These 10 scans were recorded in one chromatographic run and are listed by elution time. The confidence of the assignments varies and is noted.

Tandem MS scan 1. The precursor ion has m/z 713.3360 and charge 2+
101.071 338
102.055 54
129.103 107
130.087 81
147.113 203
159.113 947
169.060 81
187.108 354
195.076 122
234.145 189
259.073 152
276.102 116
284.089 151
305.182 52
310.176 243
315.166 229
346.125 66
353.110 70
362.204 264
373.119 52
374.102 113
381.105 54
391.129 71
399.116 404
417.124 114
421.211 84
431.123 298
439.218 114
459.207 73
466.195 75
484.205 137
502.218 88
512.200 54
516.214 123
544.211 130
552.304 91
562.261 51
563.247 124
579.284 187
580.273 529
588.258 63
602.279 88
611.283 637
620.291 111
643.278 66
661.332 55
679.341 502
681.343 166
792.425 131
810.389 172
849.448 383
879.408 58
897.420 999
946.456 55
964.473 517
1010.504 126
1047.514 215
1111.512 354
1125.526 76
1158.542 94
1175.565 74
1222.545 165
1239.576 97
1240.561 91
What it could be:
#1 SVQM(ox)DGLVW(diox)GASK	90%
Monoisotopic mass: 1424.6606 Da
Intensity explained: 59%
Protein match: Elongation factor 1-delta (EEF1D, A0A8V0Y744)
Protein positions: 685-697
Neutral mass: 1424.657 Da
Ion assignments: 101.07: imm(Q) | 129.10: y(1)-18 | 130.09: y(1)-17 | 147.11: y(1) | 159.11: a(2) | 187.11: b(2) | 234.15: y(2) | 276.10: internal-QM(ox) | 305.18: y(3) | 315.17: b(3) | 362.20: y(4) | 391.13: internal-QM(ox)D | 562.26: y(5)-18 | 563.25: y(5)-17 | 580.27: y(5) | 611.28: y(11)-18^2 | 620.29: y(11)^2 | 661.33: y(6)-18 | 679.34: y(6) | 681.34: parent-64^2 | 792.43: y(7) | 849.45: y(8) | 946.46: y(9)-18 | 964.47: y(9) | 1047.51: y(10)-64 | 1111.51: y(10) | 1175.57: y(11)-64 | 1222.55: y(11)-17 | 1239.58: y(11)

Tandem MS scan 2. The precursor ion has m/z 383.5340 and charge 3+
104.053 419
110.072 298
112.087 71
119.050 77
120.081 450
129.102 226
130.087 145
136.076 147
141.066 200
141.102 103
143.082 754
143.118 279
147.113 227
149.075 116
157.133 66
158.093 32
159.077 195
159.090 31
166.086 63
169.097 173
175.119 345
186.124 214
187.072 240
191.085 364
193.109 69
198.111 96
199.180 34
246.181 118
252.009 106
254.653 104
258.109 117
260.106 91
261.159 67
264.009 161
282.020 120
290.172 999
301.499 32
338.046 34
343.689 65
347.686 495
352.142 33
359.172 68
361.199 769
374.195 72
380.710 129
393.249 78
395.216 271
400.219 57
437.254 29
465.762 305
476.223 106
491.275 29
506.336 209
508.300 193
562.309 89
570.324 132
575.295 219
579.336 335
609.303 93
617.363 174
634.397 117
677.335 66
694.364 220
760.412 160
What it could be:
#1 SMGLK(cam)VDWR	90%
Monoisotopic mass: 1147.5808 Da
Intensity explained: 26%
Protein match: Leucine--tRNA ligase, cytoplasmic (LARS, A0A8V0Z3U7)
Protein positions: 236-244
Neutral mass: 1147.580 Da
Ion assignments: 104.05: imm(M) | 112.09: imm(R-17) | 158.09: y(1)-17 | 159.09: imm(W) | 175.12: y(1) | 191.09: a(2) | 361.20: y(2) | 380.71: y(5)^2 | 400.22: internal-K(cam)VD | 437.25: y(6)^2 | 465.76: y(7)^2 | 476.22: y(3) | 575.30: y(4) | 760.41: y(5)

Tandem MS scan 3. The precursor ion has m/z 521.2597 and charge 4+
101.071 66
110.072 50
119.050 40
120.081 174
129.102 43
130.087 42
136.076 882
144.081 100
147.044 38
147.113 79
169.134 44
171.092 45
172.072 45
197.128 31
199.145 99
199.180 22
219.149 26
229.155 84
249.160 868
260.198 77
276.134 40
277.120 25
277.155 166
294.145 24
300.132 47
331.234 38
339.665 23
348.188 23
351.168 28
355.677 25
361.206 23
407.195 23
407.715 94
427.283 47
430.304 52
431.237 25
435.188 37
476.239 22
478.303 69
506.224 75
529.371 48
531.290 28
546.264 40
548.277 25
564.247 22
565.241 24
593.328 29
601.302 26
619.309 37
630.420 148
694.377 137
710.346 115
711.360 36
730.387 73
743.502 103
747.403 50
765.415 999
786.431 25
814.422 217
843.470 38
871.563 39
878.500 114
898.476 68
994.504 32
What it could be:
#1 YPDSHQLFVGNLPHDVDK isolated at M+1	70%
Neutral mass: 2081.010 Da (M+1 peak)
Ion assignments: 101.07: imm(Q) | 110.07: imm(H) | 120.08: imm(F) | 129.10: y(1)-18 | 130.09: y(1)-17 | 136.08: imm(Y) | 147.11: y(1) | 355.68: y(6)^2 | 361.21: y(3) | 476.24: y(4) | 710.35: y(6) | 994.50: y(9)

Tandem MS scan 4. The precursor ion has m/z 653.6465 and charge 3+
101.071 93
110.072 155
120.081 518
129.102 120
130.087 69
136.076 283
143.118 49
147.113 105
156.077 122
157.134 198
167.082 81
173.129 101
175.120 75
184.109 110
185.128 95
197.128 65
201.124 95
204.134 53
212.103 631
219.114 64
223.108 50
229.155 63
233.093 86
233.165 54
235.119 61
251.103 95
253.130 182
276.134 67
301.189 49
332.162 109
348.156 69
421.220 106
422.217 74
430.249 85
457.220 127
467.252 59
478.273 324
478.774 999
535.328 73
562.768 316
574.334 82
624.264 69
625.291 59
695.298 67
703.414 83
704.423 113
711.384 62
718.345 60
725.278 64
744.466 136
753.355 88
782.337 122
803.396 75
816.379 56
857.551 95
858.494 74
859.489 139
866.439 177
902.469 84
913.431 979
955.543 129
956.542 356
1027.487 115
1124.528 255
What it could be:
#1 YPSPASSIVFQSAGM(ox)TN(deam)GK	80%
Neutral mass: 1957.918 Da
Ion assignments: 101.07: imm(Q) | 120.08: imm(F) | 129.10: y(1)-18 | 130.09: y(1)-17 | 136.08: imm(Y) | 147.11: y(1) | 204.13: y(2) | 348.16: b(3) | 624.26: y(6) | 695.30: y(7) | 782.34: y(8) | 803.40: b(8) | 902.47: b(9)

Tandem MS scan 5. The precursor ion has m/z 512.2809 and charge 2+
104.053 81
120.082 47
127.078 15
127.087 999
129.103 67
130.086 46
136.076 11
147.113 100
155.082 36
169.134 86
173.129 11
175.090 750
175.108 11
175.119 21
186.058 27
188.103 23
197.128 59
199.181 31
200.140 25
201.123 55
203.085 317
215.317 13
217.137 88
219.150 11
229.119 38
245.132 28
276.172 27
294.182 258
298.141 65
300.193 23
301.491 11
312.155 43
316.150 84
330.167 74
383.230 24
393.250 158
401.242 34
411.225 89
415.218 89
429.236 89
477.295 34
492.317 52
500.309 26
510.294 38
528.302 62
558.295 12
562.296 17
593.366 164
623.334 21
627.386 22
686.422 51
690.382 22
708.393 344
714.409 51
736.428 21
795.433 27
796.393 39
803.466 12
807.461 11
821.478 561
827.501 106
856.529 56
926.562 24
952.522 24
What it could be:
#1 AMLDTVVFK	99%
Monoisotopic mass: 1022.5471 Da
Intensity explained: 63%
Neutral mass: 1022.547 Da
Termini: one end was not made by the enzyme
Ion assignments: 104.05: imm(M) | 120.08: imm(F) | 129.10: y(1)-18 | 130.09: y(1)-17 | 147.11: y(1) | 173.13: internal-TV-28 | 175.09: a(2) | 201.12: internal-TV | 203.09: b(2) | 217.14: internal-ML-28 | 229.12: internal-LD | 245.13: internal-ML | 276.17: y(2)-18 | 294.18: y(2) | 298.14: internal-DTV-18 | 300.19: internal-TVV | 312.16: internal-LDT-18 | 316.15: internal-DTV | 330.17: internal-LDT | 393.25: y(3) | 415.22: internal-DTVV | 429.24: internal-LDTV | 492.32: y(4) | 593.37: y(5) | 690.38: y(6)-18 | 708.39: y(6) | 803.47: y(7)-18 | 821.48: y(7) | 952.52: y(8)

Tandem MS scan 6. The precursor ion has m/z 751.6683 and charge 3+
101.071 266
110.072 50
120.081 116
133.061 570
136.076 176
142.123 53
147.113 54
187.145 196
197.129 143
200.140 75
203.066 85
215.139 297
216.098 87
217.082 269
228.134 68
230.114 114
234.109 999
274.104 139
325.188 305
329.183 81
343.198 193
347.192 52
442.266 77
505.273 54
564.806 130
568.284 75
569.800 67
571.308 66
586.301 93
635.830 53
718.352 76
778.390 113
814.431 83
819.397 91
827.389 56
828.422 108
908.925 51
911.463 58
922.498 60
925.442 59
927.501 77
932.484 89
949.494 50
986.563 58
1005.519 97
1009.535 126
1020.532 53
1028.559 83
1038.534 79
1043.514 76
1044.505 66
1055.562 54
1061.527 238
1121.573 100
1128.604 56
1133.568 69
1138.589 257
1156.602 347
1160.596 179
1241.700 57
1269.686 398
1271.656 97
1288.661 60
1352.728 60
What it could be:
#1 SDAYYC(cam)SGDITAWTK(cam)C(cam)VAK	35%
Neutral mass: 2251.983 Da
Ion assignments: 136.08: imm(Y) | 147.11: y(1) | 200.14: y(2)-18 | 203.07: b(2) | 274.10: b(3) | 827.39: y(14)^2 | 908.93: y(15)^2 | 949.49: y(7) | 1020.53: y(8) | 1121.57: y(9)

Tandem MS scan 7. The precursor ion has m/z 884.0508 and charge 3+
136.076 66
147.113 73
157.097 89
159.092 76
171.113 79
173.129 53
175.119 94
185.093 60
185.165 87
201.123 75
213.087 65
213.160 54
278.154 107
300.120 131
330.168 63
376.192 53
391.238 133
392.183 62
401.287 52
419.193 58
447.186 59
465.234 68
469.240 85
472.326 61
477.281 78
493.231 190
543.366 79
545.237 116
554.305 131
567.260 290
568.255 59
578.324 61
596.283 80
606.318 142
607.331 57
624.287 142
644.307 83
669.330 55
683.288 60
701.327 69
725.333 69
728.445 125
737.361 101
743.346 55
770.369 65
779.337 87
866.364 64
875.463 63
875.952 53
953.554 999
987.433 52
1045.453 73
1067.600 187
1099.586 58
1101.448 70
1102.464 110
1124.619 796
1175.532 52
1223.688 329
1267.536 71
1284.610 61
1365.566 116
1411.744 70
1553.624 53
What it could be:
#1 SPDFLTC(cam)VHNLPNQC(cam)SPDPC(cam)YK isolated at M+1	85%
Monoisotopic mass: 2648.1458 Da
Intensity explained: 18%
Protein match: Growth arrest specific 6 (GAS6, A0A8V0YVP9)
Protein positions: 125-146
Neutral mass: 2649.131 Da (M+1 peak)
Ion assignments: 136.08: imm(Y) | 147.11: y(1) | 157.10: a(2) | 185.09: b(2) | 300.12: b(3) | 419.19: a(4) | 447.19: b(4) | 567.26: y(4) | 683.29: y(11)^2 | 779.34: y(6) | 866.36: y(7) | 1045.45: y(17)^2 | 1175.53: y(19)^2 | 1284.61: b(11) | 1365.57: y(11)

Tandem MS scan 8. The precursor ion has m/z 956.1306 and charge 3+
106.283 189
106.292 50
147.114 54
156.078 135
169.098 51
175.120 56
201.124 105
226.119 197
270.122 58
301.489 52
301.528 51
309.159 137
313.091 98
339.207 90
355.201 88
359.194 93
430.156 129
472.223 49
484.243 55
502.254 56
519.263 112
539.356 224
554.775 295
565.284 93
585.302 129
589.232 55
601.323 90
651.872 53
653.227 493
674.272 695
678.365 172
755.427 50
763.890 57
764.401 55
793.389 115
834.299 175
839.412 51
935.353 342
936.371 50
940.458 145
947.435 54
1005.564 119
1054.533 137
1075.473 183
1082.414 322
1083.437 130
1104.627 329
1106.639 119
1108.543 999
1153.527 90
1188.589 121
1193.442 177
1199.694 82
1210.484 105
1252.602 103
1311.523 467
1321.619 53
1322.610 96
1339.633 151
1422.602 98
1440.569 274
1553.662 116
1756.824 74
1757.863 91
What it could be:
#1 LNGDVSHVDTDVSPQIIC(cam)C(cam)SEPPVVK isolated at M+1	90%
Monoisotopic mass: 2864.3684 Da
Intensity explained: 13%
Protein match: Erythrocyte membrane protein band 4.1 like 2 (EPB41L2, A0A8V0XPT4)
Protein positions: 1054-1079
Neutral mass: 2865.370 Da (M+1 peak)
Ion assignments: 147.11: y(1) | 539.36: y(5) | 755.43: y(7) | 763.89: y(13)^2 | 839.41: b(16)^2 | 1075.47: y(9) | 1153.53: b(11) | 1188.59: y(10) | 1252.60: b(12) | 1321.62: b(13)-18 | 1322.61: b(13)-17 | 1339.63: b(13)

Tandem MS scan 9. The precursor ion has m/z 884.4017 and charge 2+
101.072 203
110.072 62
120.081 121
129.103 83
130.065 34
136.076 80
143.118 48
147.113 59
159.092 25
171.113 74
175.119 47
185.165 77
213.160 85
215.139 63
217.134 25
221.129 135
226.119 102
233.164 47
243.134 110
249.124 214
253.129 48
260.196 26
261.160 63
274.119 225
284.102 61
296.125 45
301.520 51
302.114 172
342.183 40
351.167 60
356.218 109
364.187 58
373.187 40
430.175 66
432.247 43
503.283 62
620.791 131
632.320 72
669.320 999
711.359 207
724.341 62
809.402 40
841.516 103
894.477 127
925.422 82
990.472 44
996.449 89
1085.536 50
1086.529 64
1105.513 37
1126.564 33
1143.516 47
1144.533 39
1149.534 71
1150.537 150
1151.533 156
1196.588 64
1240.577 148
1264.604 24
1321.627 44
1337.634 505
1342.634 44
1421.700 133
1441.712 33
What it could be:
#1 DWQPPFAC(cam)EVQSFR isolated at M+1	60%
#2 DWQPPFAC(cam)EVNTFR isolated at M+1	35%
Different peptides fit this precursor.
Neutral mass: 1766.789 Da (M+1 peak)
Ion assignments (best match): 101.07: imm(Q) | 120.08: imm(F) | 159.09: imm(W) | 175.12: y(1) | 226.12: internal-QP | 274.12: a(2) | 284.10: b(2)-18 | 302.11: b(2) | 342.18: internal-PPF | 430.18: b(3) | 620.79: y(10)^2 | 669.32: y(11)^2 | 724.34: y(12)-18^2 | 925.42: y(7) | 996.45: y(8) | 1143.52: y(9) | 1240.58: y(10) | 1337.63: y(11)

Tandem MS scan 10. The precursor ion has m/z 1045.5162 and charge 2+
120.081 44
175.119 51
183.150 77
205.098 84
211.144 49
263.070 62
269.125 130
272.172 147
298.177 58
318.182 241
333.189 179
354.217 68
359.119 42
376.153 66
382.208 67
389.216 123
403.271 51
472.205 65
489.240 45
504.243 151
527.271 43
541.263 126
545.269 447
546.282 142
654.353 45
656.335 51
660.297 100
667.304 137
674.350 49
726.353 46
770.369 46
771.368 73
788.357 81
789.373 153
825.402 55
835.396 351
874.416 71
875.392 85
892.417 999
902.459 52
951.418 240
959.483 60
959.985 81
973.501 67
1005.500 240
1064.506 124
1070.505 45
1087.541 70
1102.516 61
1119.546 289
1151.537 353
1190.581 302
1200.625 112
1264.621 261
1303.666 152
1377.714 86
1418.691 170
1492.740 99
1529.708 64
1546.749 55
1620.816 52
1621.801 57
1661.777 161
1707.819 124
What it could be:
#1 GNPLSQDILSLYQDPDGTR isolated at M+1	99%
Monoisotopic mass: 2088.0124 Da
Intensity explained: 34%
Protein match: poly(A)-specific ribonuclease (CNOT6L, E1C5L3)
Protein positions: 187-205
Neutral mass: 2089.018 Da (M+1 peak)
Ion assignments: 175.12: y(1) | 269.13: b(3) | 298.18: internal-PLS | 333.19: y(3) | 354.22: a(4) | 382.21: b(4) | 541.26: internal-PLSQD | 545.27: y(5) | 660.30: y(6) | 788.36: y(7) | 825.40: b(8) | 951.42: y(8) | 959.48: y(17)^2 | 959.99: y(17)^2 isotope | 1064.51: y(9) | 1151.54: y(10) | 1264.62: y(11) | 1377.71: y(12) | 1492.74: y(13) | 1707.82: y(15)

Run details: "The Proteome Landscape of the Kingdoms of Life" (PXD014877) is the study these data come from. The sample: organism: Gallus gallus; fraction: high-pH fraction 7. Protease for the digest: trypsin. Run on Q Exactive, fragmented with HCD.